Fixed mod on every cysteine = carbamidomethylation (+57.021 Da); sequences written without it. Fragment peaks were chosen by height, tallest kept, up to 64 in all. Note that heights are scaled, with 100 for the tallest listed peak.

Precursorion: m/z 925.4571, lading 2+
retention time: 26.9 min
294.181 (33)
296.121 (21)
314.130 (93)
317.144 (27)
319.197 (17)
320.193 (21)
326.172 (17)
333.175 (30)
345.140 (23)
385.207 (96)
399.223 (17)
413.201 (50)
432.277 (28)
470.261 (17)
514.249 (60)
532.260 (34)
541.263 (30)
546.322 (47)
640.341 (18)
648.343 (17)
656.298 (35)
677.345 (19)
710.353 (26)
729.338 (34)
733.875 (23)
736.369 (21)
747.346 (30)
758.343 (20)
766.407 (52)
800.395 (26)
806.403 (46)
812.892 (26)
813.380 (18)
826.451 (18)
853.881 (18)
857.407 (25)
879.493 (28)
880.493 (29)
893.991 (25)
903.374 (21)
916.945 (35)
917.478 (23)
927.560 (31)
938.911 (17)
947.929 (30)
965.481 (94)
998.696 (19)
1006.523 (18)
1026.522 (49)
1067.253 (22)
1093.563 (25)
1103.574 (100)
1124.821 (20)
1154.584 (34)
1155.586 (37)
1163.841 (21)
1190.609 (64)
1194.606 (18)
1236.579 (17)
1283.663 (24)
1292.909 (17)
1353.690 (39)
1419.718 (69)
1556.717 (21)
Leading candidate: (-17.03)-QLTSQDTKPTCLAEFK
Match probability: 0.99
Close rivals: -
Modified residues: cyclisation to pyroglutamate on the N-terminus | Formula: C80H128N20O28S | Share of listed intensity explained: 25% | Bond coverage: 8 of 15 | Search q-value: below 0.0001 | From protein: Protein-tyrosine kinase 2-beta (Ptk2b, Q9QVP9) | Residues: 288-303 | Protein's organism: Mus musculus | Precursor neutral mass: 1848.900 Da | Stretches of unproven order: Q1-L2, P9-E14, F15-K16
Ion assignments: 294.181 is y2 | 965.481 is y8 | 1093.563 is y9 | 1194.606 is y10 | 813.380 is y14 2+ | 326.172 is b3 | 413.201 is b4 | 541.263 is b5 | 656.298 is b6 | 1556.717 is b14 | 1419.718 is y12-H2O | 710.353 is y12-H2O 2+ | 916.945 is parent-NH3 2+ | 317.144 is internal-TSQ | 345.140 is internal-QDT
Probable second peptide in the scan: VVGELAQQM(+15.99)IGYNLATK (2+, m/z 925.99): 319.197 is y3 | 385.207 is b4 | 432.277 is y4 | 546.322 is y5 | 766.407 is y7 | 879.493 is y8 | 1026.522 is y9 | 1154.584 is y10

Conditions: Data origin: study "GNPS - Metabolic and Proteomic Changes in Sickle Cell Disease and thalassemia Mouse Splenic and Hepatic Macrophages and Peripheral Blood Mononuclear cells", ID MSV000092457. The sample originates from Mus musculus. The sample: material: spleen macrophages; health: beta-thalassemia; genotype: Hbbth3/+ (heterozygous beta1/beta2 globin deletion). Protease used: trypsin. The instrument was timsTOF Pro 2.